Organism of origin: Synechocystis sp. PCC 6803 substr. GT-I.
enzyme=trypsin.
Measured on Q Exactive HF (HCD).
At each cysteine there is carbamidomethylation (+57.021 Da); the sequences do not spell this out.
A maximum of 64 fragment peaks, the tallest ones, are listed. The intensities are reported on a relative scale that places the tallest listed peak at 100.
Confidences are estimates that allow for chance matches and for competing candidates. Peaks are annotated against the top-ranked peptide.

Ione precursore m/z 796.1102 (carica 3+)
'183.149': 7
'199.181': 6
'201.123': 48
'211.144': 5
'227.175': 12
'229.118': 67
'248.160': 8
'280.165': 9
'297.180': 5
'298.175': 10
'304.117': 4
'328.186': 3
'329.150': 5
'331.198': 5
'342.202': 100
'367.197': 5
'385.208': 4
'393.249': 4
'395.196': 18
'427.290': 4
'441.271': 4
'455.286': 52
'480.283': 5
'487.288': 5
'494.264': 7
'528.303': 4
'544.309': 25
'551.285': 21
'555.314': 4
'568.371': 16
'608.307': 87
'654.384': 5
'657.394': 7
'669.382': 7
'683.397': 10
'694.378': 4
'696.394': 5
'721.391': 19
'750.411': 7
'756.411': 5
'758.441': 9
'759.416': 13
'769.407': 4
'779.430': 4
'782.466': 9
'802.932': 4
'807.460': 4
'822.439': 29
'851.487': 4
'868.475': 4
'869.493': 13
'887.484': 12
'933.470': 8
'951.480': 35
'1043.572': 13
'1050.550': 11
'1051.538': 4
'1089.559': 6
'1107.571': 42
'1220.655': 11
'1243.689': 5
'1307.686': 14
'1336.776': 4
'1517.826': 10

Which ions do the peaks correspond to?
y2 +TK (248.160); y3 +M[+15.9949] (395.196); y4 +V (494.264); y5 +G (551.285); y6 +G (608.307); y7 +L (721.391); y8 +T (822.439); y9 +E (951.480); y10 +V (1050.550); y11 +G (1107.571); y12 +L (1220.655); y13 +S (1307.686); y15 +PL (1517.826); y15(2+) (759.416); y16(2+) +S (802.932); b2 +DI (229.118); b3 +L (342.202); b4 +L (455.286); b5 +L (568.371); b6 +D (683.397); b7 +V (782.466); b8 +S (869.493); b13 (1336.776); y3-CH4SO (331.198); y5-CH4SO (487.288); y6-CH4SO (544.309); y7-CH4SO (657.394); y8-CH4SO (758.441); y9-CH4SO (887.484); y9-H2O (933.470); y11-CH4SO (1043.572); y11-H2O (1089.559); y13-CH4SO (1243.689); y15-H2O(2+) (750.411); b8-H2O (851.487); a2 (201.123); a4 (427.290); int. PL-CO (183.149); int. IL-CO (199.181); int. PL (211.144); int. IL (227.175); int. SPL-H2O (280.165); int. SPL (298.175); int. LDV (328.186); int. SPLS (385.208); int. LLDV (441.271)

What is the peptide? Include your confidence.
DILLLDVSPLSLGVETLGGVM[+15.9949]TK 99%

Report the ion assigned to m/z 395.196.
At m/z 395.196: y3, corresponding to the last 3 residues (MTK), charge 1+.